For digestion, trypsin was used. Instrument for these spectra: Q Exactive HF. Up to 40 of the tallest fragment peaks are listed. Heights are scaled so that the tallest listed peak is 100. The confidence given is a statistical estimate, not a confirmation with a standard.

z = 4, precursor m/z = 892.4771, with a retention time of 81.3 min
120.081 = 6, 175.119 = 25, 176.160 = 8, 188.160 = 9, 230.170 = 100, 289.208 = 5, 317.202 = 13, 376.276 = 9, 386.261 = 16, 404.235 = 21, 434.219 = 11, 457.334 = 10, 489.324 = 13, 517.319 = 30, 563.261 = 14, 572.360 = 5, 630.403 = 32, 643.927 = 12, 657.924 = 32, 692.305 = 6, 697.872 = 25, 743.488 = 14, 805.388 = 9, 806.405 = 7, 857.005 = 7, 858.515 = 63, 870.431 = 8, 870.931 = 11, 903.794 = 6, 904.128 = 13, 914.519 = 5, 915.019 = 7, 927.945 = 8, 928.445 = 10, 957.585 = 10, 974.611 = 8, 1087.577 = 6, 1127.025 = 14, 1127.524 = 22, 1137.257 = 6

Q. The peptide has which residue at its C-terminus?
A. Residue: arginine (R).

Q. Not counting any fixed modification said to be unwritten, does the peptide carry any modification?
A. Yes; a TMT 6/10/11-plex tag on the N-terminus, a TMT 6/10/11-plex tag on K8, a TMT 6/10/11-plex tag on K18 and carbamidomethylation on C22.

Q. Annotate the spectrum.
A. y(1) +R at 175.119, y(3) +C[Carbamidomethyl]V at 434.219, y(4) +E at 563.261, y(5) +E at 692.305, y(6) +L at 805.388, y(9)^2 +MTK[TMT6plex] at 697.872, y(12)^2 +ETD at 870.431, y(13)^2 +D at 927.945, y(16)^2 +PWD at 1127.025, y(18)^3 +VK[TMT6plex] at 903.794, b(1) +[TMT6plex]-S at 317.202, b(2) +S at 404.235, b(3) +I at 517.319, b(4) +L at 630.403, b(5) +L at 743.488, b(6) +D at 858.515, b(7) +V at 957.585, b(8)^2 +K[TMT6plex] at 657.924, b(11)^2 +PWD at 857.005, b(12)^2 +D at 914.519, a(1) at 289.208, a(3) at 489.324, VK[TMT6plex] internal at 457.334, DVK[TMT6plex] internal at 572.360, cleaved tag at 230.170, y(12)^2 iso1 at 870.931, y(18)^3 iso1 at 904.128, b(12)^2 iso1 at 915.019, y(13)^2 iso1 at 928.445, y(16)^2 iso1 at 1127.524

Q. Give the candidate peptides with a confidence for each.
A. {"[TMT6plex]-SSILLDVK[TMT6plex]PWDDETDMTK[TMT6plex]LEEC[Carbamidomethyl]VR": "secure, 99%"}

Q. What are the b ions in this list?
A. b1, b2, b3, b4, b5, b6, b7, b8, b11 and b12.

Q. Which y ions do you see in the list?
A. y1, y3, y4, y5, y6, y9, y12, y13, y16 and y18.

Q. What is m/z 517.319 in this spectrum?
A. The ion observed at m/z 517.319 is b(3). It represents the first 3 residues (SSI), charge 1+.